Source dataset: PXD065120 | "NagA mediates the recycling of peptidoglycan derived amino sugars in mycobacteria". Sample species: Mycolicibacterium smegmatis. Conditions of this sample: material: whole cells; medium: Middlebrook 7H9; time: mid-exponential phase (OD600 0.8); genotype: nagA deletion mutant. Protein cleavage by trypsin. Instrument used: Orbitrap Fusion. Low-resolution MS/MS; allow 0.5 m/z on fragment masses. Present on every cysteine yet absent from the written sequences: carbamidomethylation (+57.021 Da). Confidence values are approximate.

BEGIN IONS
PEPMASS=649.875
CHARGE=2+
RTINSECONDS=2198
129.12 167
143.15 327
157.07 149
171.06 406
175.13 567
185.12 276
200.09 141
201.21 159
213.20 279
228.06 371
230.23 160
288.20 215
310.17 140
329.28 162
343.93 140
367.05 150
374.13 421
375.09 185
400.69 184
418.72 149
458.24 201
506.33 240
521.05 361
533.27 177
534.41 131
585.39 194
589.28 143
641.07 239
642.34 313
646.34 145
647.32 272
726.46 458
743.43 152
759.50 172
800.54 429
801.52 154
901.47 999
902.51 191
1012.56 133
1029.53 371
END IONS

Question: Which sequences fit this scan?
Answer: AVVQTGTGPTVIR
Probability correct: 99%
Lower-ranked matches: none in contention

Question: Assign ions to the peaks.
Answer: 143.15 is a2, 157.07 is y1-H2O, 171.06 is b2, 175.13 is y1, 288.20 is y2, 400.69 is y8^2+, 585.39 is y5, 641.07 is precursor-H2O^2+, 642.34 is y6, 743.43 is y7, 800.54 is y8, 801.52 is y8 isotope, 901.47 is y9, 902.51 is y9 isotope, 1012.56 is y10-NH3, 1029.53 is y10

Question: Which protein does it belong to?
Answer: Flavoprotein (MSMEI_4234, I7FH17), residues 296 to 308.